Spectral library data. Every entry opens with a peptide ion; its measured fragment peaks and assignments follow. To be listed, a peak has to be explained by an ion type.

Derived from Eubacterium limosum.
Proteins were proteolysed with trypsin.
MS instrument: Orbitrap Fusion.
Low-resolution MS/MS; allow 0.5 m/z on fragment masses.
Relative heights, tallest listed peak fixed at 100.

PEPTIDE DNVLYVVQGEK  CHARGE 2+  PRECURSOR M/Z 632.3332
230.17 17 = b2; 329.16 69 = b3; 333.22 48 = y3; 425.21 6 = b4-NH3; 442.24 42 = b4; 461.28 21 = y4; 560.36 26 = y5; 605.37 46 = b5; 623.12 59 = parent-H2O^2; 659.40 55 = y6
660.44 18 = y6 M+1; 687.46 22 = b6-NH3; 704.47 16 = b6; 803.56 17 = b7; 822.47 100 = y7; 823.53 41 = y7 M+1; 914.55 7 = b8-NH3; 931.53 28 = b8; 932.56 13 = b8 M+1; 935.51 75 = y8
936.51 49 = y8 M+1; 1034.58 17 = y9; 1117.71 26 = b10; 1118.65 17 = b10 M+1
Confidence: 99%